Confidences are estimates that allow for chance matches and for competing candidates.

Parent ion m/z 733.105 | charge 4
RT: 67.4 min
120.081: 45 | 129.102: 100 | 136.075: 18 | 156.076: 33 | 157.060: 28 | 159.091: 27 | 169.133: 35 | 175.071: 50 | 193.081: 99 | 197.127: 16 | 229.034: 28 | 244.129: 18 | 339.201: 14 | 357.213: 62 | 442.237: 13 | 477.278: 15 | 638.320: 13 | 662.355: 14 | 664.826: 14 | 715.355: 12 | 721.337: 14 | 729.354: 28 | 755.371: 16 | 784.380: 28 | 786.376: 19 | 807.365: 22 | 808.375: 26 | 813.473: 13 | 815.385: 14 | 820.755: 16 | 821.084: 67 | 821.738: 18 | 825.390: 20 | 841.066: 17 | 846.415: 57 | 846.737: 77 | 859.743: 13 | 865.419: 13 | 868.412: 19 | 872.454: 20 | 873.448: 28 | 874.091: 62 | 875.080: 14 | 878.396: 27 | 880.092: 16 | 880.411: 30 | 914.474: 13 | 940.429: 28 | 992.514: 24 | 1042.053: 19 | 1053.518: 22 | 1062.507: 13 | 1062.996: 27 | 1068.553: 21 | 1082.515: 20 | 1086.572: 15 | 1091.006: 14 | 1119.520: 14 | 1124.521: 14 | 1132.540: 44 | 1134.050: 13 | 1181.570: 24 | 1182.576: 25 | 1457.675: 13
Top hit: KDIPNENELQFQIKEC(cam)HLNADTVSS
Conf.: 90%
Modified residues: carbamidomethylation on C16; Formula: C124H197N35O45S; Share of listed intensity explained: 30%; Bond coverage: 11 of 24; Source protein: AP-2 complex subunit beta (AP2B1, P63010); Protein positions: 842-866; Organism: Homo sapiens
Peak assignments: imm(F) at 120.081, y2-H2O at 175.071, y2 at 193.081, b2 at 244.129, b3-H2O at 339.201, b3 at 357.213, b11^2 at 664.826, b19^3 at 784.380, b21^3 at 846.415, b22^3 at 880.092, b8 at 940.429, b9 at 1053.518, b17^2 at 1062.507, b10 at 1181.570, b10 13C at 1182.576

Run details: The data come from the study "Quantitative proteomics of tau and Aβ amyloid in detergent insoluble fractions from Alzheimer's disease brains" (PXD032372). Biological source: Homo sapiens. Conditions of this sample: material: frontal cortex; clinical group: Alzheimer's disease. Peptides were produced with Lys-N as the protease. Setup: Orbitrap Eclipse, HCD.